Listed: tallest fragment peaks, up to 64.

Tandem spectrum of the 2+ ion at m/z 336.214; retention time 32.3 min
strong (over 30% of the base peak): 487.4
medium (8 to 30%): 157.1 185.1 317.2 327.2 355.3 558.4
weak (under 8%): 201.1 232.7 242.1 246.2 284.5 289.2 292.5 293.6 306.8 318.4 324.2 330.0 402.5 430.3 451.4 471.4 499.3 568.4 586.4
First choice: IAGIAAR
Est. probability: 0.99
Lower-ranked matches: none in contention
Modifications: none; Formula: C29H54N10O8; Monoisotopic mass: 670.4126 Da; Backbone bonds with an ion: 5 of 6; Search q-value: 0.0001; Precursor neutral mass: 670.413 Da; Residues the ladder does not order: A6-R7
Labelled peaks: y2 at 246.2, y3 at 317.2, y4 at 430.3, y5 at 487.4, y6 at 558.4, b2 at 185.1, b3 at 242.1, b4 at 355.3, a2 or y1-H2O at 157.1

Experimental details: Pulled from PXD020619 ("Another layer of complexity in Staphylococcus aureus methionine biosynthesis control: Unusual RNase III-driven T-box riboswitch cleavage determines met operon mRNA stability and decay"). Origin (species): Staphylococcus aureus subsp. aureus str. Newman. The protein sample was treated with trypsin for digestion. The technique used to fragment the peptides was CID. Fragments were measured at unit resolution, so match them within 0.5 m/z.